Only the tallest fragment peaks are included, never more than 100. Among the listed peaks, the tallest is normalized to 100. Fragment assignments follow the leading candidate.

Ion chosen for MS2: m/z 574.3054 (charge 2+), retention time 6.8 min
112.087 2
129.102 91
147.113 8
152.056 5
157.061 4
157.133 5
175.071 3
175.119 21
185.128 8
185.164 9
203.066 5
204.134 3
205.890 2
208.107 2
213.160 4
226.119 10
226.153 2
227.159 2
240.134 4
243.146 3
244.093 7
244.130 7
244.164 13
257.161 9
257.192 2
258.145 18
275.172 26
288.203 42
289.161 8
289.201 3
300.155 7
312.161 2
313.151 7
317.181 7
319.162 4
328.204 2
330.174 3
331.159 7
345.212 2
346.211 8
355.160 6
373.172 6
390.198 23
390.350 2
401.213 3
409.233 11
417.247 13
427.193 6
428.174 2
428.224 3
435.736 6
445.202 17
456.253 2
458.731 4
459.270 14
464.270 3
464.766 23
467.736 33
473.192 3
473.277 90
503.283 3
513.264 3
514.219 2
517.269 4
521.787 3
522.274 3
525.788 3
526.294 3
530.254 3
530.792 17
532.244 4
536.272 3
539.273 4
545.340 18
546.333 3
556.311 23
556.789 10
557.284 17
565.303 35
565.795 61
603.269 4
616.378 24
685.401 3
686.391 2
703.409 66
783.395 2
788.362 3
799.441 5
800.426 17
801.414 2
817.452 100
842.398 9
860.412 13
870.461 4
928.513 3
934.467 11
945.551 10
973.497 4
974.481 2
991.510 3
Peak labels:
ion	m/z
y1	175.119
y2	288.203
y3	417.247
y4	545.340
y5	616.378
y6	703.409
y7	817.452
y7++	409.233
y8	945.551
y8++	473.277
y9++	530.792
b2	203.066
b3	331.159
b4	445.202
b5	532.244
b6	603.269
b8	860.412
b9	973.497
y6-H2O	685.401
y6-NH3	686.391
y7-H2O	799.441
y7-NH3	800.426
y8-NH3	928.513
y8-H2O++	464.270
y8-NH3++	464.766
y9-H2O++	521.787
y9-NH3++	522.274
b3-H2O	313.151
b4-H2O	427.193
b4-NH3	428.174
b5-H2O	514.219
b8-H2O	842.398
a2	175.071
precursor-H2O++	565.303
precursor-NH3++	565.795
KE-H2O internal	240.134
KN internal	243.146
DK internal	244.130
KE internal	258.145
KNSA internal	401.213
imm(R-NH3)	112.087
Putative peptide: SDKNSAKELR
Estimated confidence: confident, 99%
Could also be: none in contention
Modified residues: none; Elemental formula: C46H82N16O18; Theoretical neutral mass: 1146.5993 Da; Cleavages seen: 9 of 9; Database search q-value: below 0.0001; Protein match: Large ribosomal subunit protein uL29 (rpmC, B2UMT1); Species: Akkermansia muciniphila; Stretches of unproven order: none

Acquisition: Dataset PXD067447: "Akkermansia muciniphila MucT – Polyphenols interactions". organism=Akkermansia muciniphila ATCC BAA-835. Sample conditions: strain: MucT (ATCC BAA-835); material: cells; medium: basal medium; treatment: vehicle control; time: 21 h. Protease: trypsin. Fragmentation: HCD; instrument: Orbitrap Exploris 480.